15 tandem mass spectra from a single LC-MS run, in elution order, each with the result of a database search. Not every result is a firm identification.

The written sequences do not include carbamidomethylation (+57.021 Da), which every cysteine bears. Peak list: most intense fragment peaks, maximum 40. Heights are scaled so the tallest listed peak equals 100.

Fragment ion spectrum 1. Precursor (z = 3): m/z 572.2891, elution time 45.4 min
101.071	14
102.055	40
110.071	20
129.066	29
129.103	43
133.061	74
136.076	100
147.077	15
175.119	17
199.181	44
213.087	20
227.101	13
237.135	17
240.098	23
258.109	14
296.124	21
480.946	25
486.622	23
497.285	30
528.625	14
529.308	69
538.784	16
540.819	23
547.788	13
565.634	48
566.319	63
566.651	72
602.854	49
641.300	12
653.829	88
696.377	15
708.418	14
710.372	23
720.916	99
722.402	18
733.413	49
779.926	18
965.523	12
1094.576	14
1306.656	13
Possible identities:
* LRHNIGQTSSPDIYN, leaning
Peak annotations:
101.071	14	imm. Q
102.055	40	none
110.071	20	imm. H
129.066	29	none
129.103	43	none
133.061	74	y1
136.076	100	imm. Y
147.077	15	none
175.119	17	none
199.181	44	none
213.087	20	none
227.101	13	none
237.135	17	none
240.098	23	none
258.109	14	none
296.124	21	y2
480.946	25	none
486.622	23	none
497.285	30	none
528.625	14	none
529.308	69	none
538.784	16	b10-H2O++
540.819	23	none
547.788	13	b10++
565.634	48	none
566.319	63	none
566.651	72	none
602.854	49	none
641.300	12	none
653.829	88	b12++
696.377	15	none
708.418	14	none
710.372	23	b13++
720.916	99	none
722.402	18	none
733.413	49	none
779.926	18	none
965.523	12	none
1094.576	14	b10
1306.656	13	b12

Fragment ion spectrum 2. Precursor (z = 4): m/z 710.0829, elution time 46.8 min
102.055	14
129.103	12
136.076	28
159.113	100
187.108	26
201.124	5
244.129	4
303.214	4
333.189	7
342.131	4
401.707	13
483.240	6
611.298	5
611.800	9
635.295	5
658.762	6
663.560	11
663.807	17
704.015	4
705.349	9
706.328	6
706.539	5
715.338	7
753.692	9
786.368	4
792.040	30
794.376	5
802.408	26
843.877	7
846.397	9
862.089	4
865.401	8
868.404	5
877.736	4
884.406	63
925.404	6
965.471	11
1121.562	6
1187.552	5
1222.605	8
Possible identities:
* SVGGYN[+0.9840]DDANKQHDITGVYPEKDTGR, doubtful
* SVGGYNDDAN[+0.9840]KQHDITGVYPEKDTGR, doubtful
* SVGGYNDDANKQ[+0.9840]HDITGVYPEKDTGR, doubtful
* SVGGYNDDANKQHDITGVYPEKDTGR picked at isotope +1, doubtful
Peak annotations, assuming the first:
102.055	14	imm. E
129.103	12	none
136.076	28	imm. Y
159.113	100	a2
187.108	26	b2
201.124	5	none
244.129	4	b3
303.214	4	none
333.189	7	y3
342.131	4	none
401.707	13	y7++
483.240	6	y8++
611.298	5	none
611.800	9	none
635.295	5	none
658.762	6	none
663.560	11	y24++++
663.807	17	y24++++ iso1
704.015	4	none
705.349	9	y6
706.328	6	none
706.539	5	none
715.338	7	none
753.692	9	y20+++
786.368	4	none
792.040	30	y21+++
794.376	5	none
802.408	26	y7
843.877	7	none
846.397	9	y22+++
862.089	4	none
865.401	8	y23+++
868.404	5	none
877.736	4	none
884.406	63	y24+++
925.404	6	none
965.471	11	y8
1121.562	6	y10
1187.552	5	y21++
1222.605	8	y11

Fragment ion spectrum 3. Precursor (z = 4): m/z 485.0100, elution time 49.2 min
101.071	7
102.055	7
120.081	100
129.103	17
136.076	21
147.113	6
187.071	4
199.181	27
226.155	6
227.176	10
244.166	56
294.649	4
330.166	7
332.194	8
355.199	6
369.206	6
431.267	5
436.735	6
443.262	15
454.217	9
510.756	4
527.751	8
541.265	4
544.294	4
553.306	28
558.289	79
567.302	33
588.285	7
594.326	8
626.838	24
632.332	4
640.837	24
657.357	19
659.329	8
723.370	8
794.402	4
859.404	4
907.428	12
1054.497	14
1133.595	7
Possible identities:
* LLKN[+0.9840]QRESYFVDAQPK, leaning
* LLKNQ[+0.9840]RESYFVDAQPK, doubtful
Positional isomers that this scan does not fully resolve.
Peak annotations, assuming the first:
101.071	7	imm. Q
102.055	7	imm. E
120.081	100	imm. F
129.103	17	y1-H2O
136.076	21	imm. Y
147.113	6	y1
187.071	4	DA internal
199.181	27	a2
226.155	6	y2-H2O
227.176	10	b2
244.166	56	y2
294.649	4	none
330.166	7	none
332.194	8	none
355.199	6	y3-NH3
369.206	6	none
431.267	5	none
436.735	6	none
443.262	15	y4
454.217	9	none
510.756	4	none
527.751	8	none
541.265	4	y5-NH3
544.294	4	none
553.306	28	none
558.289	79	y5
567.302	33	b9++
588.285	7	none
594.326	8	none
626.838	24	none
632.332	4	none
640.837	24	b10++
657.357	19	y6
659.329	8	none
723.370	8	none
794.402	4	none
859.404	4	none
907.428	12	none
1054.497	14	none
1133.595	7	b9

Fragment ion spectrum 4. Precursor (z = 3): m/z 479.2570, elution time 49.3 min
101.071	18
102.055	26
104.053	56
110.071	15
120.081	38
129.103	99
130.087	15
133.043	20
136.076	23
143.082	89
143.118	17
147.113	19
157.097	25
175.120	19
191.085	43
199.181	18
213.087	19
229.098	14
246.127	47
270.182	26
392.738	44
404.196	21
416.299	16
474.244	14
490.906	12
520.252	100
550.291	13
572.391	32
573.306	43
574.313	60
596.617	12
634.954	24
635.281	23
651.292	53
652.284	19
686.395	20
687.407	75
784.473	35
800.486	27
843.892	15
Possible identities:
* RTFDMPDGVIRK picked at isotope +1, confident
PTMs: none
Cleavages seen: 5 of 11
Peak annotations:
101.071	18	none
102.055	26	none
104.053	56	imm. M
110.071	15	none
120.081	38	imm. F
129.103	99	y1-H2O
130.087	15	y1-NH3
133.043	20	none
136.076	23	none
143.082	89	none
143.118	17	none
147.113	19	y1
157.097	25	none
175.120	19	none
191.085	43	none
199.181	18	none
213.087	19	none
229.098	14	none
246.127	47	none
270.182	26	GVI internal
392.738	44	y7++
404.196	21	none
416.299	16	y3
474.244	14	none
490.906	12	none
520.252	100	b4
550.291	13	none
572.391	32	y5
573.306	43	none
574.313	60	none
596.617	12	none
634.954	24	none
635.281	23	none
651.292	53	b5
652.284	19	none
686.395	20	none
687.407	75	none
784.473	35	y7
800.486	27	none
843.892	15	none

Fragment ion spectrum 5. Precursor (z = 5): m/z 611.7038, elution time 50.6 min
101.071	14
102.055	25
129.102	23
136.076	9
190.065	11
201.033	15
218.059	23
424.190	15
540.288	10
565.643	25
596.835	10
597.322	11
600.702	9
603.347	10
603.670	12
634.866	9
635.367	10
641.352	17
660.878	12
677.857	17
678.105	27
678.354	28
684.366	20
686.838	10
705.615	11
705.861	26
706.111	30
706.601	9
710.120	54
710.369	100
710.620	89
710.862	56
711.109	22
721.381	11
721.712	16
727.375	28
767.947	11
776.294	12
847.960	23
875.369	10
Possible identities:
* GCETRN[+0.9840]GVEENICTLKLHENIARPSR, fairly confident
PTMs: deamidation on N6
Cleavages seen: 10 of 25
Peak annotations:
101.071	14	none
102.055	25	imm. E
129.102	23	none
136.076	9	none
190.065	11	a2
201.033	15	none
218.059	23	b2
424.190	15	none
540.288	10	y9++
565.643	25	y14+++
596.835	10	y10++
597.322	11	none
600.702	9	none
603.347	10	none
603.670	12	none
634.866	9	none
635.367	10	none
641.352	17	y16+++
660.878	12	y11++
677.857	17	none
678.105	27	none
678.354	28	none
684.366	20	y17+++
686.838	10	none
705.615	11	none
705.861	26	none
706.111	30	none
706.601	9	none
710.120	54	none
710.369	100	none
710.620	89	none
710.862	56	none
711.109	22	none
721.381	11	none
721.712	16	none
727.375	28	y18+++
767.947	11	y13++
776.294	12	b7
847.960	23	y14++
875.369	10	b8

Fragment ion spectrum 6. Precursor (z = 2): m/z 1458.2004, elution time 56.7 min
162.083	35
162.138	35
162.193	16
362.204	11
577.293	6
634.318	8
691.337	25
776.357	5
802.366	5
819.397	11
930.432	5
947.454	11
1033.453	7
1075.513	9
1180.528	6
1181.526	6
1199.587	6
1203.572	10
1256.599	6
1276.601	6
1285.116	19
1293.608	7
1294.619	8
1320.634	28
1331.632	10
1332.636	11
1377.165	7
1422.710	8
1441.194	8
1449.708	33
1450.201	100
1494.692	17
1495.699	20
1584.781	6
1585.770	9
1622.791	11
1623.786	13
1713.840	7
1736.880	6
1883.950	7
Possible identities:
* YLAGNQEQEFLKYQQQQQGGSQSQK, confident
PTMs: none
Cleavages seen: 14 of 24
Peak annotations:
162.083	35	none
162.138	35	none
162.193	16	none
362.204	11	y3
577.293	6	y5
634.318	8	y6
691.337	25	y7
776.357	5	b7
802.366	5	y8-NH3
819.397	11	y8
930.432	5	y9-NH3
947.454	11	y9
1033.453	7	b9
1075.513	9	y10
1180.528	6	b10
1181.526	6	b10 iso1
1199.587	6	none
1203.572	10	y11
1256.599	6	none
1276.601	6	none
1285.116	19	none
1293.608	7	b11
1294.619	8	b11 iso1
1320.634	28	none
1331.632	10	y12
1332.636	11	y12 iso1
1377.165	7	none
1422.710	8	none
1441.194	8	none
1449.708	33	none
1450.201	100	none
1494.692	17	y13
1495.699	20	y13 iso1
1584.781	6	b13
1585.770	9	none
1622.791	11	y14
1623.786	13	y14 iso1
1713.840	7	none
1736.880	6	none
1883.950	7	none

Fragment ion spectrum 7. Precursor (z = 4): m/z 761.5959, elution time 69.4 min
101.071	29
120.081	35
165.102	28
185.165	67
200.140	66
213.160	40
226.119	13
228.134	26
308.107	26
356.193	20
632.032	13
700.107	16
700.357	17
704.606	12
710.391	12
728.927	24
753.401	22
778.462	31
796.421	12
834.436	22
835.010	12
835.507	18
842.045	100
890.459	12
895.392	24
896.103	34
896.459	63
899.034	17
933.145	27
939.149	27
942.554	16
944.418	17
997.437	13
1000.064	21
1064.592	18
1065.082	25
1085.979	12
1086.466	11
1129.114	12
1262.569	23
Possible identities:
* LVFCPQQAEDDKCGDIGISIDHDDGT[-18.0106]R, doubtful
* LVFCPQQAEDDKCGDIGIS[-18.0106]IDHDDGTR, doubtful
* LVFCPQQAEDDKCGDIGISIDHD[-18.0106]DGTR, doubtful
* LVFCPQQAEDDKCGDIGISID[-18.0106]HDDGTR, doubtful
Positional isomers that this scan does not fully resolve.
Peak annotations, assuming the first:
101.071	29	imm. Q
120.081	35	imm. F
165.102	28	none
185.165	67	a2
200.140	66	none
213.160	40	b2
226.119	13	none
228.134	26	none
308.107	26	none
356.193	20	none
632.032	13	none
700.107	16	none
700.357	17	none
704.606	12	none
710.391	12	none
728.927	24	none
753.401	22	none
778.462	31	none
796.421	12	none
834.436	22	none
835.010	12	none
835.507	18	none
842.045	100	y23+++
890.459	12	none
895.392	24	y24+++
896.103	34	none
896.459	63	none
899.034	17	none
933.145	27	none
939.149	27	none
942.554	16	none
944.418	17	y25+++
997.437	13	y9
1000.064	21	none
1064.592	18	none
1065.082	25	none
1085.979	12	y20++
1086.466	11	none
1129.114	12	none
1262.569	23	y23++

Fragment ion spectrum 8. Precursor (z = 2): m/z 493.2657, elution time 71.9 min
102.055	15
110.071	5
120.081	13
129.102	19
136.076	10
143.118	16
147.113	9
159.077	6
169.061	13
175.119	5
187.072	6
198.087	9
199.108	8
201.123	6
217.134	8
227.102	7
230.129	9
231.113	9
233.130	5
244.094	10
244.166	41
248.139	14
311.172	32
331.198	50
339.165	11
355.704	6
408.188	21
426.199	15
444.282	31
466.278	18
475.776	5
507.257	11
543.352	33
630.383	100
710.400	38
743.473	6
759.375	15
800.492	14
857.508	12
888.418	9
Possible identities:
* QFPFPRPP, doubtful
Peak annotations:
102.055	15	none
110.071	5	none
120.081	13	imm. F
129.102	19	none
136.076	10	none
143.118	16	none
147.113	9	none
159.077	6	none
169.061	13	none
175.119	5	none
187.072	6	none
198.087	9	none
199.108	8	none
201.123	6	none
217.134	8	none
227.102	7	none
230.129	9	none
231.113	9	none
233.130	5	none
244.094	10	none
244.166	41	none
248.139	14	a2
311.172	32	none
331.198	50	none
339.165	11	none
355.704	6	y6++
408.188	21	none
426.199	15	none
444.282	31	none
466.278	18	y4
475.776	5	none
507.257	11	none
543.352	33	none
630.383	100	none
710.400	38	y6
743.473	6	none
759.375	15	none
800.492	14	none
857.508	12	none
888.418	9	none

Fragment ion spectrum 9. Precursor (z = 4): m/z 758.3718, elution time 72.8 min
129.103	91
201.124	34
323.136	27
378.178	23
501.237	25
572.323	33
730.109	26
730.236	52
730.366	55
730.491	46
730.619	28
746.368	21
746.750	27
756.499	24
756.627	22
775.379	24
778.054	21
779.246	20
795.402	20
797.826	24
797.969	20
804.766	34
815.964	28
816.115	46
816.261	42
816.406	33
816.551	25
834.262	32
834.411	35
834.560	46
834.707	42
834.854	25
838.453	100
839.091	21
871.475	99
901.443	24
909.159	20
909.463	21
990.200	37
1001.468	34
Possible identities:
* QSQVSELKYEGNWGPLVNPESQQGSP[+15.9949]R, doubtful
* QSQVSELKYEGNWGPLVNP[+15.9949]ESQQGSPR, doubtful
Positional isomers that this scan does not fully resolve.
Peak annotations, assuming the first:
129.103	91	none
201.124	34	none
323.136	27	none
378.178	23	none
501.237	25	y9++
572.323	33	none
730.109	26	none
730.236	52	none
730.366	55	none
730.491	46	none
730.619	28	none
746.368	21	none
746.750	27	none
756.499	24	none
756.627	22	none
775.379	24	y7
778.054	21	none
779.246	20	none
795.402	20	none
797.826	24	none
797.969	20	none
804.766	34	none
815.964	28	none
816.115	46	none
816.261	42	none
816.406	33	none
816.551	25	none
834.262	32	none
834.411	35	y15++
834.560	46	none
834.707	42	none
834.854	25	none
838.453	100	none
839.091	21	none
871.475	99	none
901.443	24	none
909.159	20	none
909.463	21	none
990.200	37	none
1001.468	34	y9

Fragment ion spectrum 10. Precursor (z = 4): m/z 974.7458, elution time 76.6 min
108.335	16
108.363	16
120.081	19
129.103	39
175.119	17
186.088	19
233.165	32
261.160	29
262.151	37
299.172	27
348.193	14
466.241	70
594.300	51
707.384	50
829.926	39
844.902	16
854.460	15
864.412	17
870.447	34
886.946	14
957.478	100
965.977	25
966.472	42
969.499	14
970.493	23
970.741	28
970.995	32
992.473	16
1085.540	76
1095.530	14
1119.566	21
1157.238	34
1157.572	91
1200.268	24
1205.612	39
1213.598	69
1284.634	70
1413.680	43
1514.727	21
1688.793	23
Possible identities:
* NALKPDNRIESEGGLIETWNPNNKPFQCAGVALSR, fairly confident
PTMs: only the fixed ones
Cleavages seen: 10 of 34
Peak annotations:
108.335	16	none
108.363	16	none
120.081	19	imm. F
129.103	39	none
175.119	17	y1
186.088	19	b2
233.165	32	none
261.160	29	none
262.151	37	y2
299.172	27	b3
348.193	14	none
466.241	70	none
594.300	51	y11-H2O++
707.384	50	none
829.926	39	y15++
844.902	16	none
854.460	15	b16++
864.412	17	none
870.447	34	none
886.946	14	y16++
957.478	100	none
965.977	25	none
966.472	42	none
969.499	14	b18++
970.493	23	precursor-NH3++++
970.741	28	precursor-NH3++++ iso1
970.995	32	precursor-NH3++++ iso2
992.473	16	none
1085.540	76	none
1095.530	14	none
1119.566	21	b20++
1157.238	34	y31+++
1157.572	91	y31+++ iso1
1200.268	24	none
1205.612	39	y11
1213.598	69	none
1284.634	70	none
1413.680	43	none
1514.727	21	none
1688.793	23	none

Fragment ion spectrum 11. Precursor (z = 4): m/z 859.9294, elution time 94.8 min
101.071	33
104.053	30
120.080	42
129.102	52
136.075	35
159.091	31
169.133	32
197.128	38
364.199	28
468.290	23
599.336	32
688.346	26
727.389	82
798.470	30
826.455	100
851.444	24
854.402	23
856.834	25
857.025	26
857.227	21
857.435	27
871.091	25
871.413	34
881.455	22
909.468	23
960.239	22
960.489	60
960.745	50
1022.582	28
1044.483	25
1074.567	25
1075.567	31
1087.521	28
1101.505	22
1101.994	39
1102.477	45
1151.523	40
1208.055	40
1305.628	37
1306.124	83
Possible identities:
* RTPLMQVPVLVDLN[+0.9840]GN[+0.9840]HLWVNCEQHYSSK, doubtful
* RTPLMQVPVLVDLN[+0.9840]GNHLWVN[+0.9840]CEQHYSSK, doubtful
* RTPLMQVPVLVDLN[+0.9840]GNHLWVNCEQ[+0.9840]HYSSK, doubtful
* RTPLMQVPVLVDLN[+0.9840]GNHLWVNCEQHYSSK picked at isotope +1, doubtful
Peak annotations, assuming the first:
101.071	33	imm. Q
104.053	30	imm. M
120.080	42	none
129.102	52	y1-H2O
136.075	35	imm. Y
159.091	31	imm. W
169.133	32	VP-CO internal
197.128	38	VP internal
364.199	28	b6++
468.290	23	b4
599.336	32	b5
688.346	26	none
727.389	82	b6
798.470	30	a7
826.455	100	b7
851.444	24	none
854.402	23	none
856.834	25	none
857.025	26	none
857.227	21	none
857.435	27	none
871.091	25	y22+++
871.413	34	none
881.455	22	none
909.468	23	none
960.239	22	none
960.489	60	none
960.745	50	none
1022.582	28	b9
1044.483	25	y17++
1074.567	25	none
1075.567	31	none
1087.521	28	none
1101.505	22	none
1101.994	39	y18++
1102.477	45	none
1151.523	40	y19++
1208.055	40	y20++
1305.628	37	none
1306.124	83	y22++

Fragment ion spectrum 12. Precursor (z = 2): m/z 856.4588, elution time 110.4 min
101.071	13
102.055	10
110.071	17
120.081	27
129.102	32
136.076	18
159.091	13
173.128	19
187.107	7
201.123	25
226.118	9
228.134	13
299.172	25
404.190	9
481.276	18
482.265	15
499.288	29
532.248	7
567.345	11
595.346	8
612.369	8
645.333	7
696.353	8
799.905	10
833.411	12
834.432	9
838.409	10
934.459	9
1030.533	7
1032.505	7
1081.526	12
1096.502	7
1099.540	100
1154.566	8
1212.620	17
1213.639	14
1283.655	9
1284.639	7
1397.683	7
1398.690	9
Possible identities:
* LLSNALQQPNNEELK picked at isotope +1, fairly confident
PTMs: none
Cleavages seen: 4 of 14
Peak annotations:
101.071	13	imm. Q
102.055	10	imm. E
110.071	17	none
120.081	27	none
129.102	32	y1-H2O
136.076	18	none
159.091	13	none
173.128	19	none
187.107	7	none
201.123	25	none
226.118	9	none
228.134	13	none
299.172	25	NAL internal
404.190	9	none
481.276	18	b5-H2O
482.265	15	b5-NH3
499.288	29	b5
532.248	7	none
567.345	11	none
595.346	8	b6-NH3
612.369	8	b6
645.333	7	none
696.353	8	none
799.905	10	none
833.411	12	none
834.432	9	none
838.409	10	none
934.459	9	none
1030.533	7	none
1032.505	7	none
1081.526	12	y9-H2O
1096.502	7	none
1099.540	100	y9
1154.566	8	none
1212.620	17	y10
1213.639	14	none
1283.655	9	y11
1284.639	7	none
1397.683	7	y12
1398.690	9	y12 iso1

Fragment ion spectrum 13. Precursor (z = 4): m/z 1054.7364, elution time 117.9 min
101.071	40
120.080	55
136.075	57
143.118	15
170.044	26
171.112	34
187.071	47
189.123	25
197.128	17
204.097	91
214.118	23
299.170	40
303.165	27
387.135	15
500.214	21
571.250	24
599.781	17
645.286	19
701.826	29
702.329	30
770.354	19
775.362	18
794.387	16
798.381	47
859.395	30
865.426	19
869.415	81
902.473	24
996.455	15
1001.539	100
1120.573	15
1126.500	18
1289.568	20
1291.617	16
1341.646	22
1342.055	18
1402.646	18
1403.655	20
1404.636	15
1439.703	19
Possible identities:
* VAQPCEIAPCYLFLATCQDSSYFTGQVLHPN[+0.9840]GGMVVNA, leaning
Peak annotations:
101.071	40	imm. Q
120.080	55	imm. F
136.075	57	imm. Y
143.118	15	a2
170.044	26	none
171.112	34	b2
187.071	47	y2-NH3
189.123	25	none
197.128	17	none
204.097	91	y2
214.118	23	VN internal
299.170	40	b3
303.165	27	y3
387.135	15	PCE internal
500.214	21	PCEI internal
571.250	24	PCEIA internal
599.781	17	none
645.286	19	none
701.826	29	none
702.329	30	none
770.354	19	none
775.362	18	none
794.387	16	PCYLFL internal
798.381	47	b7
859.395	30	y9
865.426	19	none
869.415	81	b8
902.473	24	none
996.455	15	y10
1001.539	100	none
1120.573	15	none
1126.500	18	b10
1289.568	20	b11
1291.617	16	none
1341.646	22	none
1342.055	18	none
1402.646	18	b12
1403.655	20	b12 iso1
1404.636	15	none
1439.703	19	none

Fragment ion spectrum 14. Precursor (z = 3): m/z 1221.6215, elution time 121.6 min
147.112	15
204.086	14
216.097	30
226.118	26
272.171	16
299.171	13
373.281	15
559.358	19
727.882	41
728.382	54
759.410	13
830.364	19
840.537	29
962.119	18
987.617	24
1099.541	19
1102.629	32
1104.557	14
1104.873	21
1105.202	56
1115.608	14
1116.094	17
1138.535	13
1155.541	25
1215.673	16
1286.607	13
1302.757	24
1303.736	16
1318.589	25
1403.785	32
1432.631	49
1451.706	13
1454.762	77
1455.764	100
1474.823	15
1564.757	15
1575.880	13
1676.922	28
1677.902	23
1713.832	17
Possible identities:
* Q[+0.9840]NIGQNSSPDIYNPQAGSITTATSLDFPALWLLK picked at isotope +1, leaning
Peak annotations:
147.112	15	y1
204.086	14	none
216.097	30	a2
226.118	26	none
272.171	16	none
299.171	13	IGQ internal
373.281	15	y3
559.358	19	y4
727.882	41	none
728.382	54	none
759.410	13	none
830.364	19	b8
840.537	29	y7
962.119	18	none
987.617	24	none
1099.541	19	none
1102.629	32	y9
1104.557	14	none
1104.873	21	none
1105.202	56	none
1115.608	14	y21++
1116.094	17	none
1138.535	13	none
1155.541	25	b11
1215.673	16	none
1286.607	13	none
1302.757	24	y11
1303.736	16	none
1318.589	25	b12
1403.785	32	y12
1432.631	49	b13
1451.706	13	none
1454.762	77	none
1455.764	100	none
1474.823	15	y13
1564.757	15	none
1575.880	13	y14
1676.922	28	y15
1677.902	23	none
1713.832	17	none

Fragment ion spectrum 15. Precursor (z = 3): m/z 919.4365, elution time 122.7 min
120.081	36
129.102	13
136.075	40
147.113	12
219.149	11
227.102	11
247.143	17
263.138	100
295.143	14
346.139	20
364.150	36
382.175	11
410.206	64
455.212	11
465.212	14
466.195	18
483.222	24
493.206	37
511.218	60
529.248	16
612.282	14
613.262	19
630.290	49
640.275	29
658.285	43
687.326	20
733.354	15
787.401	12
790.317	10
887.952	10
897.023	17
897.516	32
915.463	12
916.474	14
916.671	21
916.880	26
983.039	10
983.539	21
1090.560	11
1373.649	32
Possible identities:
* VFYLAGNPDIEYPETMQQQQQQK picked at isotope +1, tentative
* VFYLAGN[+0.9840]PDIEYPETMQQQQQQK, doubtful
Deamidation and a 13C precursor both add about 1 Da.
Peak annotations, assuming the first:
120.081	36	imm. F
129.102	13	y1-H2O
136.075	40	imm. Y
147.113	12	y1
219.149	11	a2
227.102	11	none
247.143	17	b2
263.138	100	none
295.143	14	none
346.139	20	none
364.150	36	none
382.175	11	none
410.206	64	b3
455.212	11	PDIE internal
465.212	14	none
466.195	18	none
483.222	24	none
493.206	37	none
511.218	60	none
529.248	16	none
612.282	14	none
613.262	19	none
630.290	49	y10-NH3++
640.275	29	none
658.285	43	none
687.326	20	y11++
733.354	15	none
787.401	12	y6
790.317	10	none
887.952	10	none
897.023	17	none
897.516	32	none
915.463	12	y7
916.474	14	y7 iso1
916.671	21	none
916.880	26	none
983.039	10	none
983.539	21	none
1090.560	11	b10
1373.649	32	y11

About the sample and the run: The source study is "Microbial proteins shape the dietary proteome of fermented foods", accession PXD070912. Metaproteomic survey of 17 fermented foods, each analysed in triplicate, to measure how much microbial protein contributes to the food proteome. This subset holds three tempeh runs. Sample conditions: material: tempeh; extract: SDS lysate, S-Trap tryptic peptides. The sample was digested using trypsin. Fragmentation: HCD; instrument: Orbitrap Exploris 480.